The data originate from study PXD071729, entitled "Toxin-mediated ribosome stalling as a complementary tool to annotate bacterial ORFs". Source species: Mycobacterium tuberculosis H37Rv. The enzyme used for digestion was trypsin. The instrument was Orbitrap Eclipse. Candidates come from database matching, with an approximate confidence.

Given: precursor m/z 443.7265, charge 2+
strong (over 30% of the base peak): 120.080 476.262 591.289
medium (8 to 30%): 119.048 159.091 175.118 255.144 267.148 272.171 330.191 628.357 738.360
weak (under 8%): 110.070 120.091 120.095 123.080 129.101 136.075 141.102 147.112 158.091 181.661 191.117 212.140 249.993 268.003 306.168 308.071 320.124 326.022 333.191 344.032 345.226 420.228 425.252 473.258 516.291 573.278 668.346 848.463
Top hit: FAFTSWK (confidence 95%)
PTMs: none; Elemental formula: C45H59N9O10; Error: -0.0 ppm; Intensity explained: 38%; Backbone bonds with an ion: 4 of 6; Neutral mass: 885.438 Da; Residues whose order the peaks leave open: F1-A2, F3-T4
Annotation: imm(F) 120.08; imm(W) 159.09; a2 191.12; y1-H2O 129.10; y5 668.35; y2 333.19; y3 420.23; y1 147.11